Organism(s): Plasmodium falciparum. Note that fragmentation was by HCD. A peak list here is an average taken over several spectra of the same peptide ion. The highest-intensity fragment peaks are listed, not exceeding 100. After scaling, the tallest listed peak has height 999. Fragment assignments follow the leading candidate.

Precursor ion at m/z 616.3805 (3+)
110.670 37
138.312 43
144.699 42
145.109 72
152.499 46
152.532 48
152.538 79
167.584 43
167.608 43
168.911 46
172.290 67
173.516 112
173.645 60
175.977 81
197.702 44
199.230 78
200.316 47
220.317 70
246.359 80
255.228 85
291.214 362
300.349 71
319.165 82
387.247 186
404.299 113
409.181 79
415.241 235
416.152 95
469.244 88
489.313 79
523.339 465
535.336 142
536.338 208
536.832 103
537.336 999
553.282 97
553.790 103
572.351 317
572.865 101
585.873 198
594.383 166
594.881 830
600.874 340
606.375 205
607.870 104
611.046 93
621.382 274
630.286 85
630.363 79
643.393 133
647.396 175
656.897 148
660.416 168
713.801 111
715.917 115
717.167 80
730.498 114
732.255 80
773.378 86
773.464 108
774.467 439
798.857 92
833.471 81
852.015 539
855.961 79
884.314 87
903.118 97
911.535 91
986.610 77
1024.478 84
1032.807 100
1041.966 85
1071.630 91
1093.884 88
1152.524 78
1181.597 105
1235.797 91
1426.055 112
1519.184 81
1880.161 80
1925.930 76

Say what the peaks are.
m/z 291.214: y1 +K[iTRAQ4plex]
m/z 404.299: y2 +I
m/z 535.336: y3 +M
m/z 606.375: y4 +A
m/z 774.467: y6 +PA
m/z 600.874: y9^2 +GPK[iTRAQ4plex]
m/z 715.917: y11^2 +TE
m/z 647.396: b3 +[iTRAQ4plex]-K[iTRAQ4plex]TE
m/z 537.336: b6^2 +GPK[iTRAQ4plex]
m/z 621.382: b8^2 +PA
m/z 656.897: b9^2 +A
m/z 630.363: b3-NH3
m/z 145.109: tag ion

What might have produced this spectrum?
[iTRAQ4plex]-K[iTRAQ4plex]TEGPK[iTRAQ4plex]PAAMIK[iTRAQ4plex] [high]

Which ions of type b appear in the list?
b3, b6, b8 and b9.

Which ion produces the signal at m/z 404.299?
m/z 404.299 is due to y2, that is, the last 2 residues (IK), charge 1+.

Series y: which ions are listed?
y1, y2, y3, y4, y6, y9 and y11.